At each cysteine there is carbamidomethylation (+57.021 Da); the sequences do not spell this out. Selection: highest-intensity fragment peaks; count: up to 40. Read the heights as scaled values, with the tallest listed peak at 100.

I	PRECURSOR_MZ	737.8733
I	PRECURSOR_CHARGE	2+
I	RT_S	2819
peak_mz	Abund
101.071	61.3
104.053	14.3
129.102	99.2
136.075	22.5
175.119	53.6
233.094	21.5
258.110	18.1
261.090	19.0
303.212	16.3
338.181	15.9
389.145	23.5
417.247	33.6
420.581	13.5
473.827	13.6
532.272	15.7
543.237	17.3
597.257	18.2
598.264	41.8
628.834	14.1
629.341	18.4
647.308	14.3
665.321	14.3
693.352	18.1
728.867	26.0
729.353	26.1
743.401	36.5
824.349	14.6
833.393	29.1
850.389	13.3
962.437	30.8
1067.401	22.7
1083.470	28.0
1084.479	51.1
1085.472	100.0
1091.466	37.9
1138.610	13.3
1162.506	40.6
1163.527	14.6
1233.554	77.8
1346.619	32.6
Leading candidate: KLAAEESVDDIER (confidence 99%)
Formula: C61H103N17O25 | Monoisotopic mass: 1473.7311 Da | Taxon: Marchantia polymorpha | Neutral mass: 1473.732 Da | Termini: one end was not made by the enzyme
Peaks accounted for:
  1233.554 y11
  175.119 y1
  1162.506 y10
  1091.466 y9
  417.247 y3
  1346.619 y12
  962.437 y8
  833.393 y7
  729.353 p-17^2+
  728.867 p-18^2+
  532.272 y4
  665.321 y12-17^2+
  647.308 y5

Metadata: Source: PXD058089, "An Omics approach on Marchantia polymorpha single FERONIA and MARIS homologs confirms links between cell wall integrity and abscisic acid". Organism of origin: Marchantia polymorpha. The sample: run type: fraction series; material: thallus with rhizoids; pooled conditions: Tak-1, Tak-2, Mpfer-1, Mpmri-1; extract: strong cation exchange fractionation; fraction: SCX fraction 6. Proteolysis was carried out with trypsin. These are HCD spectra acquired on Q Exactive Plus.